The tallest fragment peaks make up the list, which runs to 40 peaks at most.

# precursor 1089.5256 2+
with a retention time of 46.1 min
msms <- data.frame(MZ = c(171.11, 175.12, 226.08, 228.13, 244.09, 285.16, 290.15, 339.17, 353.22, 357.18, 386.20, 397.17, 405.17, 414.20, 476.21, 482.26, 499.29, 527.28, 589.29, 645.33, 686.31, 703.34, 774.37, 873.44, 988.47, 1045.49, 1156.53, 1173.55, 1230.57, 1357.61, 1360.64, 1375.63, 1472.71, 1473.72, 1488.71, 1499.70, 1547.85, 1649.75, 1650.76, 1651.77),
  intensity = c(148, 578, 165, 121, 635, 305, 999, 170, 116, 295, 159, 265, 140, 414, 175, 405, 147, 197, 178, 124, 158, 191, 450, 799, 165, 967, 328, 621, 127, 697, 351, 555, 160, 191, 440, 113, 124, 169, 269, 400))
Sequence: GLNELYLW(ox)QGDVANLADDR
How sure: 0.75
Lower-ranked matches: something unlisted (0.25)
Precursor neutral mass: 2177.037 Da
Interpreted peaks:
  175.12 y1
  290.15 y2
  405.17 y3
  476.21 y4
  589.29 y5
  703.34 y6
  774.37 y7
  873.44 y8
  988.47 y9
  1045.49 y10
  1173.55 y11
  1375.63 y12
  1488.71 y13
  1651.77 y14
  171.11 b2
  285.16 b3
  414.20 b4
  527.28 b5
  686.31 y6-NH3
  1156.53 y11-NH3
  1357.61 y12-H2O
  397.17 b4-NH3
  386.20 a4
  499.29 a5
  226.08 internal NE-H2O
  228.13 internal LN
  244.09 internal NE
  339.17 internal LNE-H2O
  357.18 internal LNE

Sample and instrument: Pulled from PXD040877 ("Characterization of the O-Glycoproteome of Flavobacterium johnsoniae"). Organism(s): Flavobacterium johnsoniae UW101. Digestion was done with trypsin. Instrument used: Orbitrap Fusion Lumos.